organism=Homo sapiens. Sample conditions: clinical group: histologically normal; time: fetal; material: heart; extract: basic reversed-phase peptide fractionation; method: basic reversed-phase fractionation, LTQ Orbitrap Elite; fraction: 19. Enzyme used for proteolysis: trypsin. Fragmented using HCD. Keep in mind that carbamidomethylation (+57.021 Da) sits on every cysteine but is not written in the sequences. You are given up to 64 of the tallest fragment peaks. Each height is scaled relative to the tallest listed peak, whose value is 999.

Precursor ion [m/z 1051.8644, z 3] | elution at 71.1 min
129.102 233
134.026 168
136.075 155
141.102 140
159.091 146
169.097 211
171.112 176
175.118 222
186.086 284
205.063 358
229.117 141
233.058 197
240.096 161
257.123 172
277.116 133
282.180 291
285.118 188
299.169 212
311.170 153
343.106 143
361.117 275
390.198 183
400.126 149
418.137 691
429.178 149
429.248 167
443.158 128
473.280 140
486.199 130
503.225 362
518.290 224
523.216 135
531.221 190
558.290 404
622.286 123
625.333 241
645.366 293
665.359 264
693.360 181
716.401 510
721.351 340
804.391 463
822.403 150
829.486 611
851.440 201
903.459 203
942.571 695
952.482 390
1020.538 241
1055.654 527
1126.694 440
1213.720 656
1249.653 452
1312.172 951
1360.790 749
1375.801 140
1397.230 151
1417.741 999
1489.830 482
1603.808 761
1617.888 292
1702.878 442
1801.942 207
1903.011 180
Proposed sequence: CAQ(deam)GLPAIFEYTVVGEPAPTVTWFKENK (prob. 99%)
Theoretical neutral mass: 3152.5529 Da | Precursor error: +5.9 ppm | Matched intensity: 46% | Cleavages seen: 13 of 27 | Order taken from the database: C1-Q3, P6-T12, G15-E16, P17-A18, P19-V21, E26-K28
Peak assignments: y12 at 1417.741; y23(2+) at 1312.172; y14 at 1603.808; b4 at 418.137; y10 at 1249.653; y15 at 1702.878; int. PAIFE at 558.290; y7 at 952.482; a5 at 503.225; int. PAIFEY at 721.351; int. LPA at 282.180; b3 at 361.117; y5 at 665.359; y10(2+) at 625.333; y1-H2O at 129.102; y4 at 518.290; y16 at 1801.942; y6 at 851.440; b5 at 531.221; y3 at 390.198; int. PAIF at 429.248; immonium Y at 136.075; y25(2+) at 1397.230; b4-H2O at 400.126; immonium W at 159.091; b3-H2O at 343.106